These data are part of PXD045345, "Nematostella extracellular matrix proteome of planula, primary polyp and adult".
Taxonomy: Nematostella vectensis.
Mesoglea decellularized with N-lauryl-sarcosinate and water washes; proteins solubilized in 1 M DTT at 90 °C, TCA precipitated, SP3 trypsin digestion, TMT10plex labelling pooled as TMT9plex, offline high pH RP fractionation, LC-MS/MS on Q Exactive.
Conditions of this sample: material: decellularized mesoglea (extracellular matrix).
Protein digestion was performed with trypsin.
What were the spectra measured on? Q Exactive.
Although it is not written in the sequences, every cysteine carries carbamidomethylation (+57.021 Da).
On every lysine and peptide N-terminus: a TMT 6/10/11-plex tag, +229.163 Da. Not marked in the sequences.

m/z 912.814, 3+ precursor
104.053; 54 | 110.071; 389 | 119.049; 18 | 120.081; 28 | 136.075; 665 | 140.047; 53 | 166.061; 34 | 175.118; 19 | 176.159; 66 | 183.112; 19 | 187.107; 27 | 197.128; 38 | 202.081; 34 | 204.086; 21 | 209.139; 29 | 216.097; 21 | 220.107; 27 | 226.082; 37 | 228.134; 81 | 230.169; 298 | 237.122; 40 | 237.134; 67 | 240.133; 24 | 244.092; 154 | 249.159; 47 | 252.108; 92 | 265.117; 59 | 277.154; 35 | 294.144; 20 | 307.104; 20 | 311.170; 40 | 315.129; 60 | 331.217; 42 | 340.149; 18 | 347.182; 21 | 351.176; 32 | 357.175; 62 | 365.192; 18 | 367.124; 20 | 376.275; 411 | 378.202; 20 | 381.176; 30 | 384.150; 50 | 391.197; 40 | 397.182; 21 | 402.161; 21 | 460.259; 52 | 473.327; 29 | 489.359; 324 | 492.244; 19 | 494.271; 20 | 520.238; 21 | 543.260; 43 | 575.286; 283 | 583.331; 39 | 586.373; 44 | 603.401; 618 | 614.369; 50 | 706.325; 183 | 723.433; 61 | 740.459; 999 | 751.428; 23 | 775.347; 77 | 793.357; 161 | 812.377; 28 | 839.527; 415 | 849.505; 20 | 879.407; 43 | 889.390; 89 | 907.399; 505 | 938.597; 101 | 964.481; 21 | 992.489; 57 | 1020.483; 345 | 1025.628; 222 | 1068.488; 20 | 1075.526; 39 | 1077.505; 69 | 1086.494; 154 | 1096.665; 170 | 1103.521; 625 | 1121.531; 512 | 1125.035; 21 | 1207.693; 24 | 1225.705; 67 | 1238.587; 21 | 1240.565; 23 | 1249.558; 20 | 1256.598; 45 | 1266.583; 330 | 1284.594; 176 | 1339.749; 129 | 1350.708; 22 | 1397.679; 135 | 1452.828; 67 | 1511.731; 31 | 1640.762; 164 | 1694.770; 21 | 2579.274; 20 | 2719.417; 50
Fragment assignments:
376.275: y1 +K
489.359: y2 +L
603.401: y3 +N
740.459: y4 +H
839.527: y5 +V
938.597: y6 +V
1025.628: y7 +S
1096.665: y8 +A
1225.705: y9 +E
1339.749: y10 +N
1452.828: y11 +L
331.217: b1 +T
460.259: b2 +E
575.286: b3 +D
706.325: b4 +M
793.357: b5 +S
907.399: b6 +N
1020.483: b7 +L
1121.531: b8 +T
1284.594: b9 +Y
1397.679: b10 +L
1511.731: b11 +N
1640.762: b12 +E
586.373: y3-NH3
723.433: y4-NH3
1207.693: y9-H2O
775.347: b5-H2O
889.390: b6-H2O
1103.521: b8-H2O
1266.583: b9-H2O
1694.770: b13-NH3
879.407: a6
992.489: a7
1256.598: a9
187.107: internal-SV
202.081: internal-SN
209.139: internal-VH-CO
216.097: internal-NE-CO
226.082: internal-NE-H2O
228.134: internal-NL
237.122: internal-TY-CO
237.134: internal-VH
244.092: internal-NE
249.159: internal-YL-CO
252.108: internal-HN
265.117: internal-TY
277.154: internal-YL
315.129: internal-NEA
351.176: internal-VHN
357.175: internal-LNE
365.192: internal-HNL
378.202: internal-LTY
391.197: internal-YLN
402.161: internal-NEAS
492.244: internal-NLTY
520.238: internal-YLNE
104.053: imm(M)
110.071: imm(H)
136.075: imm(Y)
230.169: intact tag
Best match: TEDMSNLTYLNEASVVHNLK - 0.99
Formula: C113[13C]8H196N28[15N]2O39S
Calculated monoisotopic mass: 2735.4206 Da
Matched intensity: 88%
Backbone bonds with an ion: 19 of 19
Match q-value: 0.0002